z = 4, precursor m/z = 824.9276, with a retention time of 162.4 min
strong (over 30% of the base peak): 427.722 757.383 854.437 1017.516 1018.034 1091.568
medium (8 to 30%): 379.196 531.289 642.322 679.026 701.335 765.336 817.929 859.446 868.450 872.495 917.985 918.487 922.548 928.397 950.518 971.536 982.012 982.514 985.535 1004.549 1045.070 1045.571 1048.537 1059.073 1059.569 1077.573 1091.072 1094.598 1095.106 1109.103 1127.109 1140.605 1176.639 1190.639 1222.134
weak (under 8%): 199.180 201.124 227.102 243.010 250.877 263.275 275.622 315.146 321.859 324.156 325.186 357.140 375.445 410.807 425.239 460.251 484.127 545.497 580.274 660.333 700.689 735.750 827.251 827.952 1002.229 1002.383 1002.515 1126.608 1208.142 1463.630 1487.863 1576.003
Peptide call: RM(ox)AQFDYLINRPLTVQAFVYPPEAGQQK
Confidence: fairly high
Mass error: +0.0 ppm
Cleavages seen: 13 of 27
Source protein: Citrate lyase, subunit2 (CT1088, Q8KDG2)
Residues: 25-52
Species: Chlorobaculum tepidum
Observed mass: 3295.681 Da
Stretches of unproven order: R1-D6, L8-L13, A17-F18, G25-K28
Assignments: {"201.124": "int TV", "227.102": "int PE", "324.156": "int PPE", "379.196": "y7++", "427.722": "y8++", "460.251": "y4", "531.289": "y5", "580.274": "int PPEAGQ", "642.322": "y6-H2O", "660.333": "y6", "701.335": "b6-CH4SO", "757.383": "y7", "765.336": "b6", "817.929": "b13++", "854.437": "y8", "859.446": "b14-H2O++", "868.450": "b14++", "917.985": "b15++", "918.487": "b15++ 13C", "928.397": "b7", "982.012": "b16++", "982.514": "b16++ 13C", "1091.072": "b18++", "1140.605": "b19++", "1176.639": "y21-NH3++", "1222.134": "b20++"}

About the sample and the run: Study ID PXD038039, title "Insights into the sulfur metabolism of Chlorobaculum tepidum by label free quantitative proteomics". Organism(s): Chlorobaculum tepidum TLS. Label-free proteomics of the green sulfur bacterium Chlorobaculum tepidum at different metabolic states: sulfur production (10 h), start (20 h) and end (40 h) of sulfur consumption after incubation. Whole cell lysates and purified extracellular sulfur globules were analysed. Lysis in S-TRAP buffer, TCEP/IAA, S-TRAP digestion, C18 desalting; nanoLC (C18, 45 min gradient for globules, 180 min for cells) on Orbitrap Fusion Lumos, DDA, HCD. The peptides result from digestion with trypsin. The data were collected using HCD fragmentation.